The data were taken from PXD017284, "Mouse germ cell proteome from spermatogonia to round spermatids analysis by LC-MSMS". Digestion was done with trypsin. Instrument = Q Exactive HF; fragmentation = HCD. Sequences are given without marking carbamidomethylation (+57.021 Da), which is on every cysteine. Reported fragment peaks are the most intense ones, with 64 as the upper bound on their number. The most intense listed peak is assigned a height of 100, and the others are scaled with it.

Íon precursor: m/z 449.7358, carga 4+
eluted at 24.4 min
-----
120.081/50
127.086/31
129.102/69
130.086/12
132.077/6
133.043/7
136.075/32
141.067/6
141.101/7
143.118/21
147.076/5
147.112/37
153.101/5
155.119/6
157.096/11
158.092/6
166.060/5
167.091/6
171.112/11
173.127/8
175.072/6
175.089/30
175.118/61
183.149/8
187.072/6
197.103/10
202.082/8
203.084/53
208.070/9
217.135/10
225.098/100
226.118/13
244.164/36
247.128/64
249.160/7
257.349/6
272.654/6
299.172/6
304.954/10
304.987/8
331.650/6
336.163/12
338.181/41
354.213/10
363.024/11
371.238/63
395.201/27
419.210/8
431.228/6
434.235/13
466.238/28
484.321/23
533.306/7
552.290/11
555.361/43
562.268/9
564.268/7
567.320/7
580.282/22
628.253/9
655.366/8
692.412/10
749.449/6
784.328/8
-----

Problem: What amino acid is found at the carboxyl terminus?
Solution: Arginine [R].

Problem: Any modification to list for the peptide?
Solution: No reportable modification.

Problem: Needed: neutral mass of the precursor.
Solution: Multiplying (m/z − 1.00728) by 4 gives a neutral mass of 1794.914 Da.

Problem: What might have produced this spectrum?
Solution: SHIGANPQNQGHALPVR, near certain

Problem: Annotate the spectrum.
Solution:
y1-NH3 158.092
y1 175.118
a2 197.103
b2 225.098
b3 338.181
y3-NH3 354.213
y3 371.238
b4 395.201
b5 466.238
y4 484.321
a6 552.290
y5 555.361
b6-H2O 562.268
b6 580.282
y6 692.412